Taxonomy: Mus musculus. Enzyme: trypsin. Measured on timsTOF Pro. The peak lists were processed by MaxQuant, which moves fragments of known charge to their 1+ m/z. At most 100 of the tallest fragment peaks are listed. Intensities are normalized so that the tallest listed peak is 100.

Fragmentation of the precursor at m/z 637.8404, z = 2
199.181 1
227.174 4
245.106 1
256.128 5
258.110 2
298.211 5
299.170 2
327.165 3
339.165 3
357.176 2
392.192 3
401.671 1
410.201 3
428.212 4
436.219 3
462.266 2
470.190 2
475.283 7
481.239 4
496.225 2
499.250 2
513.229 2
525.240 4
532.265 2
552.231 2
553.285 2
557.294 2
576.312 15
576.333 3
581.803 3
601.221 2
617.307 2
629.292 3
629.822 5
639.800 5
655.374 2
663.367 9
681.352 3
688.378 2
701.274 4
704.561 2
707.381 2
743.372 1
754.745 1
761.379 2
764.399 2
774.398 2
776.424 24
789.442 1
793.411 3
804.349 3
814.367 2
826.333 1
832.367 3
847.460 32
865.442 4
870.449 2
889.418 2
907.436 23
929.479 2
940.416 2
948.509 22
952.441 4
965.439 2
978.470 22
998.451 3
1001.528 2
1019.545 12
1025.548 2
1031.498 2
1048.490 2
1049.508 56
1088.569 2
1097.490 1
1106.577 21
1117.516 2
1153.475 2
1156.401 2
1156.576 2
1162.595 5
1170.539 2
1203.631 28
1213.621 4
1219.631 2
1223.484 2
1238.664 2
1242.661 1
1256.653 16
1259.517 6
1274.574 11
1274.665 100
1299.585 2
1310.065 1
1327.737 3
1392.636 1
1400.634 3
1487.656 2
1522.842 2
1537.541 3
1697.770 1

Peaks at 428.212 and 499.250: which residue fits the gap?
Gap of 71.038 observed, consistent with residue mass 71.037 for alanine (A).

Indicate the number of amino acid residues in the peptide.
Peptide length = 13 residues.

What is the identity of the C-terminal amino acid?
R, arginine.

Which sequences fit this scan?
APSATASLNSVTR, 99%

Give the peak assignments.
b3 256.128
a4 299.170
b4 327.165
int PSAT 357.176
b5-H2O 410.201
b5 428.212
y4 462.266
b6-H2O 481.239
b6 499.250
y5 576.312
b8-H2O 681.352
y7 776.424
y8 847.460
y9 948.509
y10-H2O 1001.528
y10 1019.545
y11-H2O 1088.569
y11 1106.577
y12 1203.631
parent 1274.665

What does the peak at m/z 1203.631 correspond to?
m/z 1203.631 = y12; the last 12 residues (PSATASLNSVTR), charge 1+.

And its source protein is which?
DnaJ homolog subfamily C member 21 (Dnajc21, E9Q8D0), residues 510 to 522.

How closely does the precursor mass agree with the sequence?
The m/z calculates to 637.8386, so the error is +2.8 ppm.

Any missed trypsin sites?
No missed cleavages.